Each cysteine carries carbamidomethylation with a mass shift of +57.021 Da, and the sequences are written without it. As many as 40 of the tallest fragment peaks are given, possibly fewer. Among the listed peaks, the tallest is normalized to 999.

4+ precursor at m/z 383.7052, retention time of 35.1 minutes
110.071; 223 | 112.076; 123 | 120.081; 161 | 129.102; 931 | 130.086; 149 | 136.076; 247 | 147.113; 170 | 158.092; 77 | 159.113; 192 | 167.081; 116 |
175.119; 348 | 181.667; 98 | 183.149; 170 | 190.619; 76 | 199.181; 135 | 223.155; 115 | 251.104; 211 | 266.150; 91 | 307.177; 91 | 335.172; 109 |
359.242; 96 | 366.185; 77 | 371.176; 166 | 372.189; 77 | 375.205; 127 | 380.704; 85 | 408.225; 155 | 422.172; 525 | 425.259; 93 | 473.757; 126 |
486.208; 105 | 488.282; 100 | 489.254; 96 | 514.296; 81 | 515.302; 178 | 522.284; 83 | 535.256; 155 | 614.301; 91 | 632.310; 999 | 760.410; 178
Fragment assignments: 129.10 is y1-H2O+, 130.09 is y1-NH3+, 147.11 is y1+, 371.18 is int. PIC, 372.19 is y6-NH3++, 375.21 is b3+, 380.70 is y6++, 422.17 is y3+, 473.76 is y8++, 489.25 is b4+, 522.28 is y9++, 535.26 is y4+, 614.30 is y5-H2O+, 632.31 is y5+, 760.41 is y6+
Match: M(ox)KVNPSVKPICDK [99%]
Modifications: oxidation on M1; Calculated mass: 1530.7898 Da; Mass error: +1.2 ppm; Intensity explained: 53%; Bonds covered: 8 of 12; From protein: Large ribosomal subunit protein bL36 (rpmJ, P9WH89); Position in protein: 1-13; Organism: Mycobacterium tuberculosis; Precursor neutral mass: 1530.792 Da

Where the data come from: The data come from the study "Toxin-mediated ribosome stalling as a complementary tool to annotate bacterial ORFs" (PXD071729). The biological source of the sample is Mycobacterium tuberculosis H37Rv. Protein cleavage by trypsin. The instrument used was Orbitrap Eclipse.